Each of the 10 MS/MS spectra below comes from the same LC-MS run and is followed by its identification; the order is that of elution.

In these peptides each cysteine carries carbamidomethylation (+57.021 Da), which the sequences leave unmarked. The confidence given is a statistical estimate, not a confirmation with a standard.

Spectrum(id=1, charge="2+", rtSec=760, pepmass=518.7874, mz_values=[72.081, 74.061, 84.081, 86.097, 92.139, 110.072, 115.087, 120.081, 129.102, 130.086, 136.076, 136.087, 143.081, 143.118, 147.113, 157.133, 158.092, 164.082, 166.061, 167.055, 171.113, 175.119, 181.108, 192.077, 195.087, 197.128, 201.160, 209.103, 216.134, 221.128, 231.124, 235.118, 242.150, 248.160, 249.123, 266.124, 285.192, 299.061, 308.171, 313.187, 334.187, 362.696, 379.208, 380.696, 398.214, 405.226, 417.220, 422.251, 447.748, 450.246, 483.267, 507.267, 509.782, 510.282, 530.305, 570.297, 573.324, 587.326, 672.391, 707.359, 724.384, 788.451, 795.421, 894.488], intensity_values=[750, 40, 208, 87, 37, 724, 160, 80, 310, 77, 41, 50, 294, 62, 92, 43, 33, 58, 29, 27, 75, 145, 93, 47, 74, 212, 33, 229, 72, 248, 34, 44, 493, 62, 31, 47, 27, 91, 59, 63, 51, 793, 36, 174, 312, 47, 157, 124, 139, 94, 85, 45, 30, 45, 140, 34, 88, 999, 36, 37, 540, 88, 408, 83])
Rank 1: AAVAHGLGNAR
Match probability: 99%
Marked peaks: {"Imm-V": 72.081, "Imm-L/I": 86.097, "Imm-H": 110.072, "a2": 115.087, "b2": 143.081, "int AV-28": 143.118, "y1-17": 158.092, "int AV": 171.113, "y1": 175.119, "int AH-28": 181.108, "int HG": 195.087, "int AH": 209.103, "b3": 242.150, "int AHG": 266.124, "a4": 285.192, "int VAH": 308.171, "b4": 313.187, "y7^2+": 362.696, "int AVAH": 379.208, "y8^2+": 398.214, "y4": 417.220, "a5": 422.251, "y9^2+": 447.748, "b5": 450.246, "y10^2+": 483.267, "b6": 507.267, "precursor-18^2+": 509.782, "y5": 530.305, "y6-17": 570.297, "y6": 587.326, "y7-17": 707.359, "y7": 724.384, "y8": 795.421, "y9": 894.488}

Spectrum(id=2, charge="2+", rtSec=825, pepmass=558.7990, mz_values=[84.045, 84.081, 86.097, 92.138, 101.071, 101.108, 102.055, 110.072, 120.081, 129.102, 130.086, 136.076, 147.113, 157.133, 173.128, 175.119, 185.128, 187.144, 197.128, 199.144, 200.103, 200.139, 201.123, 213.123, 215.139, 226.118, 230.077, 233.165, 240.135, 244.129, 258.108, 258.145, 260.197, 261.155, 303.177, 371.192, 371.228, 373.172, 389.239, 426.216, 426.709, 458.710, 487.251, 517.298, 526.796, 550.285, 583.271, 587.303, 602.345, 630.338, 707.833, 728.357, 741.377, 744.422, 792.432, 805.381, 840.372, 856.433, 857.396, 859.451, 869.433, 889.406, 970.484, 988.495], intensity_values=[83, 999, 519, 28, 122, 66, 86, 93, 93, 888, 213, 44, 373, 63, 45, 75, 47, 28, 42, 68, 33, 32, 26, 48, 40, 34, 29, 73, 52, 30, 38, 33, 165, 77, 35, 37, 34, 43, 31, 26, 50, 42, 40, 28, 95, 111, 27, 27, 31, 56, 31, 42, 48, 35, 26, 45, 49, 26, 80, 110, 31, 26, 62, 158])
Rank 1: KEDNLQEIK
Match probability: 99%
Marked peaks: {"Imm-E-18": 84.045, "Imm-K-17": 84.081, "Imm-L/I": 86.097, "Imm-Q": 101.071, "a1": 101.108, "Imm-E": 102.055, "y1-18": 129.102, "y1-17": 130.086, "y1": 147.113, "b2-18": 240.135, "b2": 258.145, "y2": 260.197, "int LQE": 371.192, "y3-18": 371.228, "b3": 373.172, "y3": 389.239, "y4": 517.298, "precursor-17^2+": 550.285, "b5-17": 583.271, "b6": 728.357, "y6": 744.422, "b7-17": 840.372, "b7": 857.396, "y7": 859.451, "b8": 970.484, "y8": 988.495}

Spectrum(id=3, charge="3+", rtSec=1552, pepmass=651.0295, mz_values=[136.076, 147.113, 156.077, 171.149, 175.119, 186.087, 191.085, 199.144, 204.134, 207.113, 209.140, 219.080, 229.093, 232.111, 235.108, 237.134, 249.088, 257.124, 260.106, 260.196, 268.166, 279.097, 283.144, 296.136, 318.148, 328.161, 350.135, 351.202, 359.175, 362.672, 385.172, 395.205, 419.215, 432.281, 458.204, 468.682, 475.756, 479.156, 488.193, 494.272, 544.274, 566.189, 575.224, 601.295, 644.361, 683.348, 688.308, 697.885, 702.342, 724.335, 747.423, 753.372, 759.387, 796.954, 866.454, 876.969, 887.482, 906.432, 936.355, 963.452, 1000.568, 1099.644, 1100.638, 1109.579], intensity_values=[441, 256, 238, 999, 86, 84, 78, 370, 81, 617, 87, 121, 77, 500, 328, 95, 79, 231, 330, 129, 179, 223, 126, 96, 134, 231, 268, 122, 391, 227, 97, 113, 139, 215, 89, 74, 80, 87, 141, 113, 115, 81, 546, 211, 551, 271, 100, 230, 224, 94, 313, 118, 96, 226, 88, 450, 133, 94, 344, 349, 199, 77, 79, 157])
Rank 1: VVCVVTGHVLKDPDTAIK
Match probability: 99%
Marked peaks: {"y1": 147.113, "a2": 171.149, "b2": 199.144, "y2": 260.196, "int TGH": 296.136, "b3": 359.175, "int PDTA": 385.172, "int VTGH": 395.205, "y4": 432.281, "y6": 644.361, "y13^2+": 697.885, "y14^2+": 747.423, "y7": 759.387, "y15^2+": 796.954, "y16^2+": 876.969, "y8": 887.482, "y9": 1000.568, "y10": 1099.644, "y10 M+1": 1100.638}

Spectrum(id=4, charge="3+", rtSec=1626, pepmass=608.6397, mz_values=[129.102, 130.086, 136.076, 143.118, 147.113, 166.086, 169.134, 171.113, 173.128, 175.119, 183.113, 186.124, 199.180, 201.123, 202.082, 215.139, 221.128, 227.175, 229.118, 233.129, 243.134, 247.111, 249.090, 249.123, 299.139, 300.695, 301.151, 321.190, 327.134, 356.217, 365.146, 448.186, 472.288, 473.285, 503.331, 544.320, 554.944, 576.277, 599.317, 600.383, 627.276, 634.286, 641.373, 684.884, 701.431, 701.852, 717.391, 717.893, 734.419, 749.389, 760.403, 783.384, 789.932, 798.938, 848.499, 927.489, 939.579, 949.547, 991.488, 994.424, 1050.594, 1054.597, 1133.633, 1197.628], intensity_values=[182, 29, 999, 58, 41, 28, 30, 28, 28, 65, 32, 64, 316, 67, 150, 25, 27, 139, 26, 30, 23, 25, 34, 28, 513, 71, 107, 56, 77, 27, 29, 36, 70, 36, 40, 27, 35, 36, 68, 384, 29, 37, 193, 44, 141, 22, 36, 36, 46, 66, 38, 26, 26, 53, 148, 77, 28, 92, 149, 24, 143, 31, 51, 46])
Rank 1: YYSNVM[+15.9949]TTFTPSLRK
Match probability: 99%
Marked peaks: {"y1-18": 129.102, "y1-17": 130.086, "Imm-Y": 136.076, "y1": 147.113, "int SL-28": 173.128, "int SL-18": 183.113, "int SL": 201.123, "int SN": 202.082, "int TF-28": 221.128, "int VM[+15.9949]": 247.111, "int M[+15.9949]T": 249.090, "int TF": 249.123, "a2": 299.139, "y5^2+": 300.695, "int SNV": 301.151, "b2": 327.134, "int YSN": 365.146, "int SNVM[+15.9949]": 448.186, "y4": 503.331, "y10^2+": 599.317, "y5": 600.383, "b5": 627.276, "y6": 701.431, "y13-64^2+": 717.391, "y13-64^2+ M+1": 717.893, "y13^2+": 749.389, "y7": 848.499, "y8": 949.547, "y9": 1050.594, "y10-64": 1133.633, "y10": 1197.628}

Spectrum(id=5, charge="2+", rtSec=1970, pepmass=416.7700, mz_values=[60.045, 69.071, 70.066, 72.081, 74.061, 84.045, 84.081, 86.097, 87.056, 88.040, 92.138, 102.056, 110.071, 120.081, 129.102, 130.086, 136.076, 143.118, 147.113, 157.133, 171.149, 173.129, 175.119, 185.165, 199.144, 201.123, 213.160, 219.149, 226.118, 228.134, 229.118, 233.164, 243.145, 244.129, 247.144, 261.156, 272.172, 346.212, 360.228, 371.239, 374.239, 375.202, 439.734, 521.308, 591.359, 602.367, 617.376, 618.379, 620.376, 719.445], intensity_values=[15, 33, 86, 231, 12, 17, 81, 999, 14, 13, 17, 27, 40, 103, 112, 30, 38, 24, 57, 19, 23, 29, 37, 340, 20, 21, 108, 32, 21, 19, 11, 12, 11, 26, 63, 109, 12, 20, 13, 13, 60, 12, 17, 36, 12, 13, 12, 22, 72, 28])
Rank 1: IVVFLNK
Match probability: 99%
Marked peaks: {"Imm-V": 72.081, "Imm-K-17": 84.081, "Imm-L/I": 86.097, "Imm-N": 87.056, "Imm-F": 120.081, "y1-18": 129.102, "y1-17": 130.086, "y1": 147.113, "int VV-28": 171.149, "a2": 185.165, "int VV": 199.144, "b2": 213.160, "int VF-28": 219.149, "int LN": 228.134, "y2-18": 243.145, "y2-17": 244.129, "int VF": 247.144, "y2": 261.156, "int VVF": 346.212, "y6^2+": 360.228, "y3": 374.239, "int FLN": 375.202, "y4": 521.308, "y5": 620.376, "y6": 719.445}

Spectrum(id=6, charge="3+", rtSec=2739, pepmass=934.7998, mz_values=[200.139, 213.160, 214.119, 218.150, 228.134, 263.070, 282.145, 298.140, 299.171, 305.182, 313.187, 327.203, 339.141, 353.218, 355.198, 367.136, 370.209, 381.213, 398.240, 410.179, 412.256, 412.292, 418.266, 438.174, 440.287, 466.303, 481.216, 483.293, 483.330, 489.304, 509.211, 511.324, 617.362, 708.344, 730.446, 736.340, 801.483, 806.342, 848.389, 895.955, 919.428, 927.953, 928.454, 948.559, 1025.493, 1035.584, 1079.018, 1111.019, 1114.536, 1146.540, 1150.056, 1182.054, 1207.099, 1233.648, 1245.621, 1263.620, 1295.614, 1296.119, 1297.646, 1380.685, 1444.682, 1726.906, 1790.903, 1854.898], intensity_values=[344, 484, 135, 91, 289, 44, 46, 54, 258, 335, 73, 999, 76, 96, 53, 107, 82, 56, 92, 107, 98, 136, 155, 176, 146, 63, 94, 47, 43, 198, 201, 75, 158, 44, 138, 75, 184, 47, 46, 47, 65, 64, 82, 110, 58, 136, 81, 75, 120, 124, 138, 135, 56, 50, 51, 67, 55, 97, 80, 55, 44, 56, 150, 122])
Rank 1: LVNLAAGDGHPAEIM[+15.9949]DM[+15.9949]SFALQALSAK
Match probability: 99%
Marked peaks: {"y2-18": 200.139, "b2": 213.160, "int VN": 214.119, "y2": 218.150, "int NL": 228.134, "int M[+15.9949]D": 263.070, "int PAE": 298.140, "int NLA": 299.171, "y3": 305.182, "int ALQ": 313.187, "b3": 327.203, "int GDGH": 367.136, "int NLAA": 370.209, "int VNLA": 398.240, "a4": 412.292, "y4": 418.266, "b4": 440.287, "a5": 483.330, "y5": 489.304, "b5": 511.324, "y6": 617.362, "y7": 730.446, "y8": 801.483, "y17-64^2+": 895.955, "y17^2+": 927.953, "y17^2+ M+1": 928.454, "y9": 948.559, "y10": 1035.584, "y21-64^2+": 1079.018, "y21^2+": 1111.019, "y22-64^2+": 1114.536, "y22^2+": 1146.540, "y23-64^2+": 1150.056, "y23^2+": 1182.054, "y12-64": 1233.648, "b13": 1245.621, "y25-64^2+": 1263.620, "y25^2+": 1295.614, "y25^2+ M+1": 1296.119, "y12": 1297.646, "y13-64": 1380.685, "y13": 1444.682, "y17-64": 1790.903, "y17": 1854.898}

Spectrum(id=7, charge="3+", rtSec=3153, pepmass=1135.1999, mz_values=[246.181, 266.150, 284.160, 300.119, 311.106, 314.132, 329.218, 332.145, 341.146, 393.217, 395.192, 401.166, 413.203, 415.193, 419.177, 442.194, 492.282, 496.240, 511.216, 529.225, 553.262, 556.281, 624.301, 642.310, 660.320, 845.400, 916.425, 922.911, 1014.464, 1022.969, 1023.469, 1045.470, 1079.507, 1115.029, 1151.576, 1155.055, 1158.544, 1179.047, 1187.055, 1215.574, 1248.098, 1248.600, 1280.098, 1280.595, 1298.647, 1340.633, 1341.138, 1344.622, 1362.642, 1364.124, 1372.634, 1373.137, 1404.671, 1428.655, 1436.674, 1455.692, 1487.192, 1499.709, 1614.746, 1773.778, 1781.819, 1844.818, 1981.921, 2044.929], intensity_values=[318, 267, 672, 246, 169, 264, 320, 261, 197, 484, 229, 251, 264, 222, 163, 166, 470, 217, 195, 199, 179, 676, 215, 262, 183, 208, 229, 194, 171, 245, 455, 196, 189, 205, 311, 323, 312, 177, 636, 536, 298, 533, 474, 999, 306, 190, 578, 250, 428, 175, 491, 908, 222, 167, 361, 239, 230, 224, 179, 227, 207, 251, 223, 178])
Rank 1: LSTETGAGQWGSALSLACNHFGLECTVYM[+15.9949]VK
Match probability: 99%
Marked peaks: {"y2": 246.181, "b3-18": 284.160, "int YM[+15.9949]": 311.106, "int TET-18": 314.132, "y3-64": 329.218, "int TET": 332.145, "y3": 393.217, "b4-18": 413.203, "int STET": 419.177, "y4-64": 492.282, "y4": 556.281, "b7-18": 642.310, "b7": 660.320, "b9": 845.400, "y7": 916.425, "y15^2+": 922.911, "y17^2+": 1022.969, "y17^2+ M+1": 1023.469, "y8": 1045.470, "y18^2+": 1079.507, "y19^2+": 1115.029, "y10-64": 1151.576, "y21-64^2+": 1155.055, "y9": 1158.544, "y21^2+": 1187.055, "y10": 1215.574, "y22-64^2+": 1248.098, "y22-64^2+ M+1": 1248.600, "y22^2+": 1280.098, "y22^2+ M+1": 1280.595, "y11-64": 1298.647, "y24-64^2+": 1340.633, "y24-64^2+ M+1": 1341.138, "y11-18": 1344.622, "y11": 1362.642, "y24-17^2+": 1364.124, "y24^2+": 1372.634, "y24^2+ M+1": 1373.137, "y26-64^2+": 1404.671, "y26^2+": 1436.674, "y27^2+": 1487.192, "y12": 1499.709, "y14": 1773.778, "y15": 1844.818, "y17": 2044.929}

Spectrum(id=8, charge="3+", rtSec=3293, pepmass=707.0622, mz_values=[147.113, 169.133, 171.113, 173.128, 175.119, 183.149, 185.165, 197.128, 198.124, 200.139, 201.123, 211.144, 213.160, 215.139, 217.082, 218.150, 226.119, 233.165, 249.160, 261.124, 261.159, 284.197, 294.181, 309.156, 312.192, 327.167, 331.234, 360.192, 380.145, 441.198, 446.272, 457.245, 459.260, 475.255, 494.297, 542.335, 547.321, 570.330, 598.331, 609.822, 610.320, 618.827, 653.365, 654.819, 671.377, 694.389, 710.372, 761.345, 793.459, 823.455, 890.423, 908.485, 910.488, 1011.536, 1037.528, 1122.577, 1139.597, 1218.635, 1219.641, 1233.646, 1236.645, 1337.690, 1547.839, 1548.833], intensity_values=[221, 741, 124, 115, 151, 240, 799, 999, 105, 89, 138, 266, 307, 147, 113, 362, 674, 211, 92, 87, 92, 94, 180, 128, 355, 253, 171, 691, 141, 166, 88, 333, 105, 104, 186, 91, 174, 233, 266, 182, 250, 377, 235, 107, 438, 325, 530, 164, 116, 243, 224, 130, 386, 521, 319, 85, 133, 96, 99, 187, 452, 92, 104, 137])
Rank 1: VIPVYPITPQTSISEYLAK
Match probability: 99%
Marked peaks: {"y1": 147.113, "a2": 185.165, "y2-18": 200.139, "y2-17": 201.123, "b2": 213.160, "y2": 218.150, "int PIT-18": 294.181, "int TPQ-18": 309.156, "int PIT": 312.192, "int TPQ": 327.167, "y3": 331.234, "int PVY": 360.192, "int SEY": 380.145, "int PVYP": 457.245, "int YPIT": 475.255, "y4": 494.297, "int PVYPI": 570.330, "y11-18^2+": 609.822, "y11-17^2+": 610.320, "y11^2+": 618.827, "int PVYPIT": 671.377, "y6": 710.372, "y7": 823.455, "y8": 910.488, "y9": 1011.536, "y10-17": 1122.577, "y10": 1139.597, "y11-18": 1218.635, "y11-18 M+1": 1219.641, "y11": 1236.645, "y12": 1337.690, "y14": 1547.839, "y14 M+1": 1548.833}

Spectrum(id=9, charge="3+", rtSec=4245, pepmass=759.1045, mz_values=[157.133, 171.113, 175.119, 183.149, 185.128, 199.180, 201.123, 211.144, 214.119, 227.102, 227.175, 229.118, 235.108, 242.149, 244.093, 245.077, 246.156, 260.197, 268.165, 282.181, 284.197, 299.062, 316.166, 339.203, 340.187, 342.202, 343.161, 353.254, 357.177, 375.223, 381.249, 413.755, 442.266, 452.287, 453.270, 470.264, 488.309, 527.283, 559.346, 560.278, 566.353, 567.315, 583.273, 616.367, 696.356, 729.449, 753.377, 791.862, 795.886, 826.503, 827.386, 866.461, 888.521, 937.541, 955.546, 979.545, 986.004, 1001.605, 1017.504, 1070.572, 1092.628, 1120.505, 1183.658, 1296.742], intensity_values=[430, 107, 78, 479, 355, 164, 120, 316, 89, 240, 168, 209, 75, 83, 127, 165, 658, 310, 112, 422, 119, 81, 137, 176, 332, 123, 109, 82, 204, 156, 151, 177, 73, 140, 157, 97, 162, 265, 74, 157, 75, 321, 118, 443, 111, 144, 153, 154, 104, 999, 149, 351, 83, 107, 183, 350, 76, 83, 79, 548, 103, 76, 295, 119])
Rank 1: AIVNEPEILLLDEPLGALDLK
Match probability: 90%
Marked peaks: {"a2": 157.133, "int LG": 171.113, "int PL-28": 183.149, "b2": 185.128, "int IL-28": 199.180, "int LD-28": 201.123, "int PL": 211.144, "int VN": 214.119, "int EP": 227.102, "int IL": 227.175, "int LD": 229.118, "int LGA": 242.149, "int NE": 244.093, "int DE": 245.077, "y2": 260.197, "int PLG": 268.165, "b3": 284.197, "int PLGA": 339.203, "int PEI": 340.187, "int LLD": 342.202, "int VNE": 343.161, "int GALD": 357.177, "y3": 375.223, "y8^2+": 413.755, "int PLGAL": 452.287, "int PEIL": 453.270, "y4": 488.309, "b5": 527.283, "y5": 559.346, "int PEILL": 566.353, "int PLGALD": 567.315, "y6": 616.367, "y7": 729.449, "b7": 753.377, "y8": 826.503, "b8": 866.461, "y9-18": 937.541, "y9": 955.546, "b9": 979.545, "y10": 1070.572, "b10": 1092.628, "y11": 1183.658, "y12": 1296.742}

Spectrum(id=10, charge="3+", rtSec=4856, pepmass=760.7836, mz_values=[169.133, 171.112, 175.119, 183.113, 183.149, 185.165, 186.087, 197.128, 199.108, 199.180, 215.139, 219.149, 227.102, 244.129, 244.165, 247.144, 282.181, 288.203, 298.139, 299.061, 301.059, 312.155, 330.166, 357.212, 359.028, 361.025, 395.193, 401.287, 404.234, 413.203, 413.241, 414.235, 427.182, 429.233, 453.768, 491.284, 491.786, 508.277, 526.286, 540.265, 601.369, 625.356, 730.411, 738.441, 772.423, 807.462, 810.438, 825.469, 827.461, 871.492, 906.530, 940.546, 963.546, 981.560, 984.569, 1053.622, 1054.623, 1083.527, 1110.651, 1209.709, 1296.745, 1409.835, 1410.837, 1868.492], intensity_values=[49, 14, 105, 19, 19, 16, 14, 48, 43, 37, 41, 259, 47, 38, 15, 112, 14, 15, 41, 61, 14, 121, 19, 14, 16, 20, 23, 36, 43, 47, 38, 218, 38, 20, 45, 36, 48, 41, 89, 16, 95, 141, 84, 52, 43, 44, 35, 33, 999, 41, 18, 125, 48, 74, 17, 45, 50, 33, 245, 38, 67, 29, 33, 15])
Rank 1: VFPVDTLVLSVGLLPEAELLR
Match probability: 99%
Marked peaks: {"int PV-28": 169.133, "int GL": 171.112, "y1": 175.119, "int PV": 197.128, "int PE-28": 199.108, "int TL": 215.139, "a2": 219.149, "int PE": 227.102, "int SVG": 244.129, "b2": 247.144, "y2": 288.203, "int PEA": 298.139, "int PVD": 312.155, "int DTL": 330.166, "int LSVG": 357.212, "y3": 401.287, "int PVDT": 413.203, "y7^2+": 414.235, "int PEAE": 427.182, "int VDTL": 429.233, "int PVDTL": 526.286, "int PEAEL": 540.265, "y5": 601.369, "int PVDTLV": 625.356, "y6": 730.411, "b7": 772.423, "y7-17": 810.438, "y7": 827.461, "b8": 871.492, "y8": 940.546, "b9": 984.569, "y9": 1053.622, "y9 M+1": 1054.623, "y10": 1110.651, "y11": 1209.709, "y12": 1296.745, "y13": 1409.835, "y13 M+1": 1410.837}

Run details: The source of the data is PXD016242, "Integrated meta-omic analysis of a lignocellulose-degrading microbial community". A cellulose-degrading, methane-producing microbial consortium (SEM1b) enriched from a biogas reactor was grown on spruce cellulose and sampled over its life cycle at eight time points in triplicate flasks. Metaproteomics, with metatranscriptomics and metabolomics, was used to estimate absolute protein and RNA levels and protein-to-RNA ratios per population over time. The sample: organism: SEM1b microbial consortium (Ruminiclostridium thermocellum, Coprothermobacter proteolyticus, Methanothermobacter thermautotrophicus and others); material: cells from culture; medium: spruce cellulose medium; time: 23 h. Proteolysis was carried out with trypsin. Instrument: Q Exactive (fragmentation by HCD).